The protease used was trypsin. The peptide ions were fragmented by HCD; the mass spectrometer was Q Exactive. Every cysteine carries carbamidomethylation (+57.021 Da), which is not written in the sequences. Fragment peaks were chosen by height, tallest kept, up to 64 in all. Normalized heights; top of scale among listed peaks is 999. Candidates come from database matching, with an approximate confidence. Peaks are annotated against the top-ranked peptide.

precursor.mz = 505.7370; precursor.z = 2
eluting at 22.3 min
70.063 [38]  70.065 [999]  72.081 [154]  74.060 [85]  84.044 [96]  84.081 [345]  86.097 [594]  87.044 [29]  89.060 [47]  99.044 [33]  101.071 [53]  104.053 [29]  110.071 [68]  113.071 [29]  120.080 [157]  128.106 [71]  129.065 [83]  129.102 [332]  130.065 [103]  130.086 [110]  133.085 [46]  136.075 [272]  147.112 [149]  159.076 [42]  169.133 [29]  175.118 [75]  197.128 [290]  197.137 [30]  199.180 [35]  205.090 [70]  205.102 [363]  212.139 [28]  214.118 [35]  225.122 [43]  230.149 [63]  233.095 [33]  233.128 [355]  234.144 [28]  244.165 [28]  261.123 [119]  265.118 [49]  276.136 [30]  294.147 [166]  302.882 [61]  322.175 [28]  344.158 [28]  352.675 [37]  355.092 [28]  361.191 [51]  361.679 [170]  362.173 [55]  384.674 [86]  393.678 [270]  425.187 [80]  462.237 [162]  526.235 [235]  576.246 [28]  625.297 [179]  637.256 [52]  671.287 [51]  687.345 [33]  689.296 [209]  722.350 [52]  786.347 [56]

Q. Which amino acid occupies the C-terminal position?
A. That is lysine (K).

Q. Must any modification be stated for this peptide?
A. Yep: cyclisation to pyroglutamate on the N-terminus and oxidation on M7.

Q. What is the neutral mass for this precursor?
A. The m/z less the proton mass (1.00728), all multiplied by 2, is 1009.459 Da.

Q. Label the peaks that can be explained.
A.
70.065: imm. P
86.097: imm. L/I
205.102: internal TM-CO
233.128: internal PY-CO
84.081: imm. K-NH3
129.102: y1-H2O
197.128: a2
136.075: imm. Y
393.678: y6^2+
526.235: y4
689.296: y5
625.297: y5-CH4SO
361.679: y6-CH4SO^2+
294.147: y2
462.237: y4-CH4SO
147.112: y1
261.123: internal PY
130.086: y1-NH3
84.044: a1
384.674: y6-H2O^2+
74.060: imm. T
425.187: y3
230.149: y2-CH4SO
786.347: y6
101.071: imm. Q
722.350: y6-CH4SO
361.191: y3-CH4SO
671.287: y5-H2O
265.118: internal YT
225.122: b2
233.095: internal TM
276.136: y2-H2O
104.053: imm. M
322.175: b3

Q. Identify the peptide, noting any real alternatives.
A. [Gln->pyro-Glu]-QIPYTMM[Oxidation]K 98%

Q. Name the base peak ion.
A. The annotation at m/z 70.065 is imm. P, which stands for the immonium ion of proline.

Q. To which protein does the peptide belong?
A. Solute carrier family 25 member 3 (Slc25a3, Q8VEM8), residues 222 to 229.